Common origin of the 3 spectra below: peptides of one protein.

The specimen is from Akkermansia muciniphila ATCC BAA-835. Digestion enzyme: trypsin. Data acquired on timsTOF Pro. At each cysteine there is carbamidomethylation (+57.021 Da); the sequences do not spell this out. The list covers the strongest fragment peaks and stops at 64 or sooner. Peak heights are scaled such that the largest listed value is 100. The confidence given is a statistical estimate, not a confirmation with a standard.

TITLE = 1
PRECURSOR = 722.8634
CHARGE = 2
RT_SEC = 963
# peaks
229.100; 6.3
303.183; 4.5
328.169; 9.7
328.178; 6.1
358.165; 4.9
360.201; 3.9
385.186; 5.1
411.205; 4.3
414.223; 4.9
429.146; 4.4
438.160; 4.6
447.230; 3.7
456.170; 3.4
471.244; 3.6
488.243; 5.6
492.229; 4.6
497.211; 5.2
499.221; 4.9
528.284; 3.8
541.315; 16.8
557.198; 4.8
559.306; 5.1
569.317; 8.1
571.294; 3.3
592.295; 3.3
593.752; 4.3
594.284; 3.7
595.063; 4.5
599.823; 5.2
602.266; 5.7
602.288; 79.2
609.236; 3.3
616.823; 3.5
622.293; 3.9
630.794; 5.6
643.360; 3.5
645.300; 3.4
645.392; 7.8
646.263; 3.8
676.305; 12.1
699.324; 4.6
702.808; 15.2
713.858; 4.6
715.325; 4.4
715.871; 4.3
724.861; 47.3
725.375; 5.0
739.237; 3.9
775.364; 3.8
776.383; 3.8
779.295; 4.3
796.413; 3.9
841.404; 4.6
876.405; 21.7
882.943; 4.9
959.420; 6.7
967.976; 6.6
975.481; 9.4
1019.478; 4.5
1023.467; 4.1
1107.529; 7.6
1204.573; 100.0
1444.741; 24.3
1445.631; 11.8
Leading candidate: AGIPMVTVNDSGGAR
Conf.: 99%
Close rivals: none
Peak annotations: 303.183 is y3 | 328.169 is PMV internal | 360.201 is y4 | 447.230 is y5 | 488.243 is y10++ | 528.284 is PMVTV internal | 541.315 is a6 | 569.317 is b6 | 602.288 is y12++ | 676.305 is y7 | 713.858 is precursor-H2O++ | 775.364 is y8 | 876.405 is y9 | 975.481 is y10

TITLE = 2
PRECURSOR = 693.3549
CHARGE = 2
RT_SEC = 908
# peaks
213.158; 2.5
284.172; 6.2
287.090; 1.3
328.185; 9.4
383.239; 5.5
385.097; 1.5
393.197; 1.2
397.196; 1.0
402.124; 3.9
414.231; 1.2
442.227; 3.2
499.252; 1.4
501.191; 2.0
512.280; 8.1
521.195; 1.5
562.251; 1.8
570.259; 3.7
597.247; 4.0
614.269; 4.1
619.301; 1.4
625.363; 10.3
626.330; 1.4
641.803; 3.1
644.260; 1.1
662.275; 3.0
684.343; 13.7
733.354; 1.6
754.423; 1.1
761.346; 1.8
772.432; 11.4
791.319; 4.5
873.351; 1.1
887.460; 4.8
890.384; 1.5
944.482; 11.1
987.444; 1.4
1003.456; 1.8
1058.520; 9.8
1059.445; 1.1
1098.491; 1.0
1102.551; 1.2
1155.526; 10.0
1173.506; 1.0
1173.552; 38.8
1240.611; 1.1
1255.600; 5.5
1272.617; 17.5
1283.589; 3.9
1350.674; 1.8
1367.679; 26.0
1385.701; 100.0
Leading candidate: LVDNGDFLEVHK
Conf.: 99%
Close rivals: none
Peak annotations: 213.158 is b2 | 284.172 is y2 | 328.185 is b3 | 383.239 is y3 | 402.124 is DNGD internal | 414.231 is a4 | 442.227 is b4 | 499.252 is b5 | 512.280 is y4 | 597.247 is b6-NH3 | 614.269 is b6 | 625.363 is y5 | 684.343 is precursor-H2O++ | 733.354 is a7 | 754.423 is y6-H2O | 761.346 is b7 | 772.432 is y6 | 887.460 is y7 | 944.482 is y8 | 1003.456 is b9 | 1058.520 is y9 | 1102.551 is b10 | 1155.526 is y10-H2O | 1173.552 is y10 | 1255.600 is y11-NH3 | 1272.617 is y11 | 1385.701 is precursor

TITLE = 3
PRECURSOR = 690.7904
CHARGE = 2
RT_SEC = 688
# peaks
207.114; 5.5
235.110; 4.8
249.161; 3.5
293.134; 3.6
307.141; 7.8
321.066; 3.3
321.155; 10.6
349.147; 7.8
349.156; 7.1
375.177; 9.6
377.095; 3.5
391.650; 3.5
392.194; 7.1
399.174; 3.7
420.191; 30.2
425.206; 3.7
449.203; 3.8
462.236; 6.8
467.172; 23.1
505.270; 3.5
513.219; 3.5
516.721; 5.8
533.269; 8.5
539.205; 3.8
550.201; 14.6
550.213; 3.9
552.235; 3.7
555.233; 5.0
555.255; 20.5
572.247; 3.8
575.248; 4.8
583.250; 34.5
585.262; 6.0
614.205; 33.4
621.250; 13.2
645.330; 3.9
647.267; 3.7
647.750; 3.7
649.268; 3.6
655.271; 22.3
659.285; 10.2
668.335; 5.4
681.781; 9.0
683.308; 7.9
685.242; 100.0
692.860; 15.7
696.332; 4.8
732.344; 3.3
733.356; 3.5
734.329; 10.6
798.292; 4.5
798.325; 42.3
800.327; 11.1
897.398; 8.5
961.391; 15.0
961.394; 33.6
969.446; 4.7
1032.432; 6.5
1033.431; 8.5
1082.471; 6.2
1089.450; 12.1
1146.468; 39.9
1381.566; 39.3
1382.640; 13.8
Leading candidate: AYGGAYIAM(ox)CCK
Conf.: 99%
Close rivals: none
Peak annotations: 207.114 is a2 | 235.110 is b2 | 307.141 is y2 | 321.066 is CC internal | 321.155 is a4 | 349.147 is b4 | 392.194 is a5 | 420.191 is b5 | 467.172 is y3 | 516.721 is y8++ | 550.213 is y4-CH4SO | 555.255 is a6 | 583.250 is b6 | 614.205 is y4 | 621.250 is y5-CH4SO | 655.271 is y11++ | 668.335 is a7 | 681.781 is precursor-H2O++ | 685.242 is y5 | 696.332 is b7 | 734.329 is y6-CH4SO | 798.325 is y6 | 897.398 is y7-CH4SO | 961.394 is y7 | 1032.432 is y8 | 1082.471 is y10-CH4SO | 1089.450 is y9 | 1146.468 is y10

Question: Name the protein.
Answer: Carboxyl transferase (Amuc_0201, B2UM96).

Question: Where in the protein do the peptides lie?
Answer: AGIPMVTVNDSGGAR (121-135), LVDNGDFLEVHK (294-305), AYGGAYIAMCCK (405-416).

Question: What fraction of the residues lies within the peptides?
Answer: Covered: 39 of 521 residues = 7%.